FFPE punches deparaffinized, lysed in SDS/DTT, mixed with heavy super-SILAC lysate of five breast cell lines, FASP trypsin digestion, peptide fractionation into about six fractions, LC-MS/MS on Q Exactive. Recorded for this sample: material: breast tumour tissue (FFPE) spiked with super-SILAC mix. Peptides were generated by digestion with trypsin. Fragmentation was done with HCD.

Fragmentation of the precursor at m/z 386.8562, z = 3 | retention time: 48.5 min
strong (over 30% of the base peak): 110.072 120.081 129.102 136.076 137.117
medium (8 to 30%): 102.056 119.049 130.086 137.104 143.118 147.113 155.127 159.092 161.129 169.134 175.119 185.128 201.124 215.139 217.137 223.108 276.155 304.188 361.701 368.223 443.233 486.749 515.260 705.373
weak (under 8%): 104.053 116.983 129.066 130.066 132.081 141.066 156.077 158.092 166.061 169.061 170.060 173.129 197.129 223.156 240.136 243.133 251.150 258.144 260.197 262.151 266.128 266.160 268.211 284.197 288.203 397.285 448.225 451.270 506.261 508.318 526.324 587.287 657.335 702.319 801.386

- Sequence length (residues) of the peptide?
  Peptide length = 9 residues.

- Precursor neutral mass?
  Mass (neutral) 1157.547 Da, computed as (m/z − 1.00728) × 3.

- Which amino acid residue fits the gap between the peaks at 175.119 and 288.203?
  Gap of 113.084 observed, consistent with residue mass 113.084 for leucine or isoleucine (L/I).

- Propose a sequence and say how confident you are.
  EGSYDRYLR (prob. 0.99)

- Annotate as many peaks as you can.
  102.056 [a1], 136.076 [Imm-Y], 158.092 [y1-NH3], 169.061 [b2-H2O], 175.119 [y1], 288.203 [y2], 304.188 [y4 2+], 361.701 [y5 2+], 443.233 [y6 2+], 451.270 [y3], 486.749 [y7 2+], 515.260 [y8 2+], 705.373 [y5-NH3]

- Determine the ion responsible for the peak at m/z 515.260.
  The signal at m/z 515.260 is annotated y8 2+: the last 8 residues (GSYDRYLR), charge 2+.

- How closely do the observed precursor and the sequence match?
  m/z (calc) = 386.8561; error = +0.2 ppm.